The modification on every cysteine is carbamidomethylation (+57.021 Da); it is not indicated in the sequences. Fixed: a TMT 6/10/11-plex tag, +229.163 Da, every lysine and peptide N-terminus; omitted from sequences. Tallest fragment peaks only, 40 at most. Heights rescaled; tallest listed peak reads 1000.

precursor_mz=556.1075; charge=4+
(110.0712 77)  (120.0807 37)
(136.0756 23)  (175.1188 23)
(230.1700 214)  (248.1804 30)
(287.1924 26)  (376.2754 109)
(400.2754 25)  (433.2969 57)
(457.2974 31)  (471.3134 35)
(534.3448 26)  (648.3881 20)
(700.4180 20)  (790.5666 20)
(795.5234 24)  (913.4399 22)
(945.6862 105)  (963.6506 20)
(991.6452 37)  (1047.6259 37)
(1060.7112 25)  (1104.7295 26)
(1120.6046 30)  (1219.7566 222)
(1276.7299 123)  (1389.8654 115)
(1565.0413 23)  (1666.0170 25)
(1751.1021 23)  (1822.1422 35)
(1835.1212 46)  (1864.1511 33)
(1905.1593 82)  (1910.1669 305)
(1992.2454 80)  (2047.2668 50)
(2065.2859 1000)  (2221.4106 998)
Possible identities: {"GIAGEKFDIVKK": "90%"}
Formula: C92[13C]16H181N19[15N]4O25 | Monoisotopic mass: 2220.4017 Da | Precursor error: -0.4 ppm | Bonds covered: 7 of 11 | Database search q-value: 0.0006 | Neutral mass: 2220.401 Da
Marked peaks:
(110.0712 77)(unassigned)  (120.0807 37)(immonium F)
(136.0756 23)(unassigned)  (175.1188 23)(unassigned)
(230.1700 214)(intact tag)  (248.1804 30)(unassigned)
(287.1924 26)(b1)  (376.2754 109)(y1)
(400.2754 25)(b2)  (433.2969 57)(unassigned)
(457.2974 31)(unassigned)  (471.3134 35)(b3)
(534.3448 26)(unassigned)  (648.3881 20)(unassigned)
(700.4180 20)(unassigned)  (790.5666 20)(unassigned)
(795.5234 24)(unassigned)  (913.4399 22)(unassigned)
(945.6862 105)(y4)  (963.6506 20)(unassigned)
(991.6452 37)(unassigned)  (1047.6259 37)(unassigned)
(1060.7112 25)(y5)  (1104.7295 26)(unassigned)
(1120.6046 30)(unassigned)  (1219.7566 222)(unassigned)
(1276.7299 123)(b8)  (1389.8654 115)(unassigned)
(1565.0413 23)(y7)  (1666.0170 25)(unassigned)
(1751.1021 23)(y9)  (1822.1422 35)(y10)
(1835.1212 46)(unassigned)  (1864.1511 33)(unassigned)
(1905.1593 82)(unassigned)  (1910.1669 305)(unassigned)
(1992.2454 80)(unassigned)  (2047.2668 50)(unassigned)
(2065.2859 1000)(unassigned)  (2221.4106 998)(parent)

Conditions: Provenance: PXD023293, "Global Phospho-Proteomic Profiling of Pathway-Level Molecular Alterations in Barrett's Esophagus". Source species: Homo sapiens. Conditions of this sample: material: esophageal biopsy; multiplexed: Barrett's esophagus, paired adjacent normal and non-Barrett's control biopsies. Peptides were produced with trypsin as the protease. Mass spectrometer: Q Exactive HF-X. These are deconvoluted peaks, so an ion of higher charge, the precursor included, can appear at its 1+ m/z.